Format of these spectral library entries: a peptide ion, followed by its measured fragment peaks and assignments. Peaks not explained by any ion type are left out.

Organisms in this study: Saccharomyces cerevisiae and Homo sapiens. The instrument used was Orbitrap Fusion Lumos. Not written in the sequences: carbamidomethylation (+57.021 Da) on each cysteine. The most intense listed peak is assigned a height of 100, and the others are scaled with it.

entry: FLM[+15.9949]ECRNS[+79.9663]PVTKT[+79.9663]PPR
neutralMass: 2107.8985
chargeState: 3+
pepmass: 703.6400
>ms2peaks
369.226 | 100 y3
233.165 | 51 a2
671.317 | 42 p-98^3 isotope
670.983 | 31 p-98^3
452.263 | 30 y4-98
175.119 | 17 y1
875.895 | 17 y14-98^2
779.382 | 15 y6
1036.436 | 14 b8-98
488.256 | 13 y8^2
261.161 | 13 b2
681.406 | 12 y6-98
822.365 | 10 b13-98^2 isotope
821.867 | 8 b13-98^2
230.150 | 8 internal TK
408.196 | 8 b3
802.372 | 7 y13-98^2
351.214 | 6 y3-18
272.172 | 6 y2
390.196 | 6 y6^2
518.720 | 5 b8-98^2
975.510 | 5 y8
737.856 | 4 y12-98^2
1232.560 | 4 b10-98
682.314 | 4 p-64^3
616.930 | 4 y14^3
550.240 | 3 y4
580.355 | 3 y5-98
352.199 | 3 y3-17
$$$$
Certainty: 0.99